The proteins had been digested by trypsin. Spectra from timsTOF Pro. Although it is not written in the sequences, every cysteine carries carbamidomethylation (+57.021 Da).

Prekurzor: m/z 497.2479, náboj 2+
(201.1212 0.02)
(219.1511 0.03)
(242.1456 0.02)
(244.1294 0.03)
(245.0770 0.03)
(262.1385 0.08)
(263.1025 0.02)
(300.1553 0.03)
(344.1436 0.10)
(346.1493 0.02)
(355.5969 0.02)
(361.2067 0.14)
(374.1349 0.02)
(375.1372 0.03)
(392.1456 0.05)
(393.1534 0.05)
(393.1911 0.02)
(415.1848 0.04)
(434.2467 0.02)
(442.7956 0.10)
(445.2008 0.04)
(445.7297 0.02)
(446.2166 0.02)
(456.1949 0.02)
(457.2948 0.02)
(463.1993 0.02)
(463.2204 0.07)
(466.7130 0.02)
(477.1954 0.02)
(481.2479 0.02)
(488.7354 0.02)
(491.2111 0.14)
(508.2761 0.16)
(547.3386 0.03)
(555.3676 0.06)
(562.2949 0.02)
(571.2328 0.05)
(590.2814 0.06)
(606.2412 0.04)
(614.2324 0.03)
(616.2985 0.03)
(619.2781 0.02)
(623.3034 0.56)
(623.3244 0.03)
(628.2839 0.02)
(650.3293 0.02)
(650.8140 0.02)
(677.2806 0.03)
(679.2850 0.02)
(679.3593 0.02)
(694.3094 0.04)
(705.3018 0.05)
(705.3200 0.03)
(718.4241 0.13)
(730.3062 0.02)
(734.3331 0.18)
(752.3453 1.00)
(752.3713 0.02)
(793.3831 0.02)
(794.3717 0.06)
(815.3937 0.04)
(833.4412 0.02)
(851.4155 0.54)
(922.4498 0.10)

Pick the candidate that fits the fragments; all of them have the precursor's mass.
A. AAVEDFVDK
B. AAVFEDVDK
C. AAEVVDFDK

Pick A, AAVEDFVDK. b and y ions with a match: 8 for A, 6 for B and 4 for C.

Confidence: 0.99
Peak identities: 242.1456 b3 | 244.1294 y2-18 | 245.0770 int. ED | 262.1385 y2 | 263.1025 int. DF | 300.1553 int. AVE | 344.1436 int. VED | 361.2067 y3 | 374.1349 int. EDF-18 | 392.1456 int. EDF | 415.1848 int. AVED | 477.1954 int. DFVD | 488.7354 parent-17^2+ | 491.2111 int. VEDF | 508.2761 y4 | 623.3034 y5 | 734.3331 y6-18 | 752.3453 y6 | 851.4155 y7 | 922.4498 y8